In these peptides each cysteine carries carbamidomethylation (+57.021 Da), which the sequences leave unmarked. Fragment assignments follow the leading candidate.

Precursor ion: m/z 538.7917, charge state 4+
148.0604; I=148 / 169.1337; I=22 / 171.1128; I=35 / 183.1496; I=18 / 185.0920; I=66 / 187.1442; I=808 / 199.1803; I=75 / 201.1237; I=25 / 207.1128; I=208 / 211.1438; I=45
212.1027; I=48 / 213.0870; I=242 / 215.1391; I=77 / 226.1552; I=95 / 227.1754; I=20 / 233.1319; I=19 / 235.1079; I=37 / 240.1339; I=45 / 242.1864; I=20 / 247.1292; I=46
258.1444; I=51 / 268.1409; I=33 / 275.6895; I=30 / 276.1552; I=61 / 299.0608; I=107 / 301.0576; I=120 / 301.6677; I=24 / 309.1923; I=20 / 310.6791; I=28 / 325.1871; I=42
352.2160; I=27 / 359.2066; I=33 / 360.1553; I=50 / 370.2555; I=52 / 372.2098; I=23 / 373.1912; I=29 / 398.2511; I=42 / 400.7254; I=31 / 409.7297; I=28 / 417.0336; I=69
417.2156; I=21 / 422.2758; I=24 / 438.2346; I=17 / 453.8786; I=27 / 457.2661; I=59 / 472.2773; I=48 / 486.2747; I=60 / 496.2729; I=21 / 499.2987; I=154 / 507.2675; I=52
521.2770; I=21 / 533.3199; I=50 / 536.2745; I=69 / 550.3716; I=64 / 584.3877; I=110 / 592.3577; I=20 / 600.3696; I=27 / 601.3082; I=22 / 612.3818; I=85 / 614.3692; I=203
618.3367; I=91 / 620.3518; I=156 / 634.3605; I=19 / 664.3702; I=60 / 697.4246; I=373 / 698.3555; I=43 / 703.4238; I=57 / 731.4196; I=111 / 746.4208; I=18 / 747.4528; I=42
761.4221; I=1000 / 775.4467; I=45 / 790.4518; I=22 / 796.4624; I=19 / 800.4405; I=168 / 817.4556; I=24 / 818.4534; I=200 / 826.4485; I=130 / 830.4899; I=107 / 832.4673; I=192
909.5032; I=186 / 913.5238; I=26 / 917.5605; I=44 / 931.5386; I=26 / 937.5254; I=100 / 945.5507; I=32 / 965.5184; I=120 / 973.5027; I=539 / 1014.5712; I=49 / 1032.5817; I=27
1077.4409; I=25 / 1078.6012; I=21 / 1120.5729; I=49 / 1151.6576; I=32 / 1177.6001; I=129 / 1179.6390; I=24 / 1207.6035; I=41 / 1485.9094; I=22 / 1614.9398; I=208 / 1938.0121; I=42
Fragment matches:
* 148.0604 = y1
* 276.1552 = y2
* 536.2745 = y4
* 664.3702 = y5
* 761.4221 = y6
* 973.5027 = y8
* 1120.5729 = y9
* 1207.6035 = y10
* 1938.0121 = y16
* 215.1391 = b2
* 499.2987 = b4
* 612.3818 = b5
* 775.4467 = b6
* 832.4673 = b7
* 945.5507 = b8
* 1032.5817 = b9
* 258.1444 = y2-H2O
* 372.2098 = y3-NH3
* 472.2773 = y4-CH4SO
* 600.3696 = y5-CH4SO
* 697.4246 = y6-CH4SO
* 909.5032 = y8-CH4SO
* 325.1871 = b3-H2O
* 1014.5712 = b9-H2O
* 187.1442 = a2
* 584.3877 = a5
* 747.4528 = a6
* 917.5605 = a8
* 171.1128 = GI internal
* 185.0920 = PD-CO internal
* 201.1237 = IS internal
* 207.1128 = SF-CO internal
* 213.0870 = PD internal
* 226.1552 = PK internal
* 235.1079 = SF internal
* 242.1864 = LK internal
* 360.1553 = FPD internal
* 373.1912 = PKM[+15.9949] internal
* 398.2511 = LQR internal
* 438.2346 = PDPK internal
* 486.2747 = PKM[+15.9949]L internal
* 614.3692 = PKM[+15.9949]LK internal
* 698.3555 = PDPKM[+15.9949]L internal
Best hit: TLQRIYGISFPDPKM[+15.9949]LKE, probability 99%
Chemical formula: C98H158N24O28S; Error: -1.0 ppm; Intensity explained: 64%; From protein: Threonine--tRNA ligase 1, cytoplasmic (TARS1, P26639); Neutral mass: 2151.138 Da

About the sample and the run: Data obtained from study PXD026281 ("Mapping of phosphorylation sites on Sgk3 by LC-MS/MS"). Source species: Homo sapiens. Experimental condition: strain: HEK 293T cells (expression host); material: purified recombinant Sgk3 protein; extract: GluC digest. Proteolysis was carried out with Glu-C. For these measurements the instrument was Q Exactive. Fragment peaks have been charge-reduced to 1+ wherever their charge could be determined.